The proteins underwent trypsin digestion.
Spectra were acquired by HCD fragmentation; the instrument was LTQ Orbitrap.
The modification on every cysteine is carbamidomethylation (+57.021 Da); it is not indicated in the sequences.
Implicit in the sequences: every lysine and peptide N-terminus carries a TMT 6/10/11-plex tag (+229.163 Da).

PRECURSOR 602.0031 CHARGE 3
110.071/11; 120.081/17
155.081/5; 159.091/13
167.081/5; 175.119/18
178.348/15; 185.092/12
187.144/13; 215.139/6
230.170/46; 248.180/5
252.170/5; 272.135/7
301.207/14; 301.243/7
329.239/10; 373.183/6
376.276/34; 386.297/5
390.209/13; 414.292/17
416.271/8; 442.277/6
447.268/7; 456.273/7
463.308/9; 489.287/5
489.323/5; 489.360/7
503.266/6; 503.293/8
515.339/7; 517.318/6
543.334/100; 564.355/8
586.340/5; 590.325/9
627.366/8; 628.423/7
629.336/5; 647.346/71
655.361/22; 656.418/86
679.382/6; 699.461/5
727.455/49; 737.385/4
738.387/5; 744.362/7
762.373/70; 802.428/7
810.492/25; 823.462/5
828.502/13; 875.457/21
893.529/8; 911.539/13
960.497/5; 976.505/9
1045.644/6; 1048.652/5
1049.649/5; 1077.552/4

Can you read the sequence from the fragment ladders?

Taking the precursor at m/z 602.0031 with its charge of 3+, we get a neutral mass of 1802.987 Da.

y ladder from the C-terminus, baseline water + proton = 19.018:
y1 175.119: +156.101 = R
y3 390.209: +215.090 = a mass that would fit N + T, or Q + S
y4 503.293: +113.084 = L/I
y5 590.325: +87.032 = S
y6 647.346: +57.021 = G
y7 762.373: +115.027 = D
y8 875.457: +113.084 = L/I
y9 976.505: +101.048 = T
y10 1077.552: +101.047 = T
End of the y ladder to MH+: 726.44 = residues not identified by this step

b series, read from the N-terminus, beginning at a proton (1.007):
b1 301.207: +300.200 = A with the terminal +229.16
b2 414.292: +113.085 = L/I
b3 543.334: +129.042 = E
b4 656.418: +113.084 = L/I
b5 727.455: +71.037 = A
b6 828.502: +101.047 = T

Reading, N- to C-terminus: ALELATTLDGSL<215.090>R (unresolved stretches are given as masses). L = Leu or Ile.

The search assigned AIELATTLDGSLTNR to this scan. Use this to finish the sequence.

- TN: calculated 215.091, observed 215.090
The whole peptide comes to 1802.994 Da, against 1802.987 measured.

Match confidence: high
Matched peaks: 175.12 -> y1, 187.14 -> internal TL-CO, 215.14 -> internal TL, 230.17 -> whole tag, 272.14 -> y2-NH3, 301.21 -> b1, 373.18 -> y3-NH3, 386.30 -> a2, 390.21 -> y3, 414.29 -> b2, 503.29 -> y4, 515.34 -> a3, 543.33 -> b3, 590.33 -> y5, 628.42 -> a4, 629.34 -> y6-H2O, 647.35 -> y6, 656.42 -> b4, 699.46 -> a5, 727.46 -> b5, 744.36 -> y7-H2O, 762.37 -> y7, 810.49 -> b6-H2O, 828.50 -> b6, 875.46 -> y8, 911.54 -> b7-H2O, 976.51 -> y9, 1077.55 -> y10